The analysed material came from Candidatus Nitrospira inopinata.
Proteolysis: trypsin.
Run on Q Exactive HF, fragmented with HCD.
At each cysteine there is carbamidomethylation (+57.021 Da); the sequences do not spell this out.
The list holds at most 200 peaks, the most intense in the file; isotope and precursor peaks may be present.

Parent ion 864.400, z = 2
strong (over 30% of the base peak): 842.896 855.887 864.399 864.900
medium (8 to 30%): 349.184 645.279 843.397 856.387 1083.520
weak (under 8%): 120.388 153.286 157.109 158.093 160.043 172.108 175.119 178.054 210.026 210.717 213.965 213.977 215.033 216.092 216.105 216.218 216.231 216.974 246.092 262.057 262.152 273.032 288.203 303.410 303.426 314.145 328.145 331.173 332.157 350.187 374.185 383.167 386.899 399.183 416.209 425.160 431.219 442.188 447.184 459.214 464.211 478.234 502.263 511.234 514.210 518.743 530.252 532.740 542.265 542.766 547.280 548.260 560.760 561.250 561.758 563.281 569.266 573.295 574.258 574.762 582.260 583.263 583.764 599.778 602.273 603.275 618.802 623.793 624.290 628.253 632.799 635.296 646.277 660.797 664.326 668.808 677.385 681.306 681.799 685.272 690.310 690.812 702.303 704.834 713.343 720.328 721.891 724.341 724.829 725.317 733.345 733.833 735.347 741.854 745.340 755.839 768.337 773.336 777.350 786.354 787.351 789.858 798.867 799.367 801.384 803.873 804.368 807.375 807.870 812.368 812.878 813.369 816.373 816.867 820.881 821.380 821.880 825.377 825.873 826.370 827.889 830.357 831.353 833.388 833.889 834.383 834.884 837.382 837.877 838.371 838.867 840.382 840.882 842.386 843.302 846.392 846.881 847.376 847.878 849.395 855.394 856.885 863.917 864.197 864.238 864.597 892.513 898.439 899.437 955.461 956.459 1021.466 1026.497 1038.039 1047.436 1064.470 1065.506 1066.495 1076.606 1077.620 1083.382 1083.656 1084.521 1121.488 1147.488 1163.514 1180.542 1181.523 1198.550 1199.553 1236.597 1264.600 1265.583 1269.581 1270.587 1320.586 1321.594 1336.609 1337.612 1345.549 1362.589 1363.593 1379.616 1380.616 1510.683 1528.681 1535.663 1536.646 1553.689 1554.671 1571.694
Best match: (+43.01)-AMGRADGAGPHTVDSSR (confidence 0.85); else another sequence or form (confidence 0.15)
Formula: C67H110N26O26S; Calculated mass: 1726.7805 Da; Cleavages seen: 16 of 16; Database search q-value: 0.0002; Protein's organism: Candidatus Nitrospira
What each peak is: 175.119 = y1 | 262.152 = y2 | 349.184 = y3 | 464.211 = y4 | 563.281 = y5 | 664.326 = y6 | 801.384 = y7 | 898.439 = y8 | 955.461 = y9 | 478.234 = y9^2+ | 1026.497 = y10 | 1083.520 = y11 | 542.265 = y11^2+ | 1198.550 = y12 | 599.778 = y12^2+ | 1269.581 = y13 | 635.296 = y13^2+ | 713.343 = y14^2+ | 741.854 = y15^2+ | 807.375 = y16^2+ | 246.092 = b2 | 459.214 = b4 | 530.252 = b5 | 645.279 = b6 | 702.303 = b7 | 773.336 = b8 | 830.357 = b9 | 1064.470 = b11 | 532.740 = b11^2+ | 583.263 = b12^2+ | 632.799 = b13^2+ | 1379.616 = b14 | 690.310 = b14^2+ | 733.833 = b15^2+ | 1553.689 = b16 | 777.350 = b16^2+ | 157.109 = y1-18 | 158.093 = y1-17 | 331.173 = y3-18 | 332.157 = y3-17 | 447.184 = y4-17 | 1065.506 = y11-18 | 1066.495 = y11-17 | 1180.542 = y12-18 | 1181.523 = y12-17 | 704.834 = y14-17^2+ | 733.345 = y15-17^2+ | 798.867 = y16-17^2+ | 442.188 = b4-17 | 628.253 = b6-17 | 685.272 = b7-17 | 1047.436 = b11-17 | 574.258 = b12-18^2+ | 623.793 = b13-18^2+ | 1362.589 = b14-17 | 681.306 = b14-18^2+ | 681.799 = b14-17^2+ | 724.829 = b15-18^2+ | 725.317 = b15-17^2+ | 1535.663 = b16-18 | 1536.646 = b16-17 | 768.337 = b16-18^2+ | 431.219 = a4 | 745.340 = a8 | 855.394 = precursor-18^2+ | 855.887 = precursor-17^2+ | 864.399 = precursor^2+ | 416.209 = int. MGRA | 350.187 = y3 M+1 | 542.766 = y11^2+ M+1 | 574.762 = b12-18^2+ M+1 | 583.764 = b12^2+ M+1 | 624.290 = b13-18^2+ M+1 | 646.277 = b6 M+1 | 690.812 = b14^2+ M+1 | 799.367 = y16-17^2+ M+1 | 807.870 = y16^2+ M+1 | 856.387 = precursor-17^2+ M+1 | 856.885 = precursor-17^2+ M+2 | 864.900 = precursor^2+ M+1 | 899.437 = y8 M+1 | 956.459 = y9 M+1 | 1084.521 = y11 M+1 | 1199.553 = y12 M+1 | 1270.587 = y13 M+1 | 1363.593 = b14-17 M+1 | 1380.616 = b14 M+1